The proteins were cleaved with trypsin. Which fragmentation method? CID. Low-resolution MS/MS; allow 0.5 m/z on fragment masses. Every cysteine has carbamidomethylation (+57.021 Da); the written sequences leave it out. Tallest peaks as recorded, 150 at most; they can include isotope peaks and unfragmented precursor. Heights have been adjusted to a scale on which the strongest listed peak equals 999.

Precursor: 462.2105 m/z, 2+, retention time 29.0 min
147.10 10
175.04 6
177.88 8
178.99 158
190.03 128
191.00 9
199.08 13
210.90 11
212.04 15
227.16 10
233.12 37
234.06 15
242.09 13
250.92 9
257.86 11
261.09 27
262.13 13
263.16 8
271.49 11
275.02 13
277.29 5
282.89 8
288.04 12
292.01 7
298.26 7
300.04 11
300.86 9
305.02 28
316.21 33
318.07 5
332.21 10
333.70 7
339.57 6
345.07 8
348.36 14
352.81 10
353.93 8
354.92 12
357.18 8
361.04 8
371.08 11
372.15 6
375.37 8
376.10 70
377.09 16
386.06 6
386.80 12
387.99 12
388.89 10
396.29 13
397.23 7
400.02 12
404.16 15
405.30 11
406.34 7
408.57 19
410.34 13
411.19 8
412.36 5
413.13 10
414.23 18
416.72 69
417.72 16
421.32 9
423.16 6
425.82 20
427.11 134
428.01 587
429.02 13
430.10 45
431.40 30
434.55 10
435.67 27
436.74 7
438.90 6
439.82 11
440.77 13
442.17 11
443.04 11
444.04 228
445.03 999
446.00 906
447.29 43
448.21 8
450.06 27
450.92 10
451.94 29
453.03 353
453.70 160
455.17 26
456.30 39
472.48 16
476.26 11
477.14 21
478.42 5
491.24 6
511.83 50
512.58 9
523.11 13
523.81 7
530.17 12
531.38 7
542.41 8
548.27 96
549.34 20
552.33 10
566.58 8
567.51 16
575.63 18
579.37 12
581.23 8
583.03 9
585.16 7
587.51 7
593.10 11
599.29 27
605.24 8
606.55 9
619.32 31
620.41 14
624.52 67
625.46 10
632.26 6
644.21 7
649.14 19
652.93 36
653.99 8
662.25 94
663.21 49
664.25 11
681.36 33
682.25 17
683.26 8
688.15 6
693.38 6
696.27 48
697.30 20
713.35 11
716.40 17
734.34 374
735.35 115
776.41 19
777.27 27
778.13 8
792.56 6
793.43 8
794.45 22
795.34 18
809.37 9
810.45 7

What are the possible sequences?
[Acetyl]-M[Oxidation]DATATGAK
ID confidence: very high

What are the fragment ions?
ion	m/z
b_1	190.03
b_2	305.02
b_3	376.10
b_3 iso1	377.09
y_5	447.29
y_5 iso1	448.21
precursor-H2O²⁺	453.03
b_4	477.14
y_6	548.27
y_6 iso1	549.34
y_7	619.32
y_7 iso1	620.41
y_8	734.34
y_8 iso1	735.35
b_8	777.27
b_8 iso1	778.13

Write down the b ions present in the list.
b1, b2, b3, b4 and b8.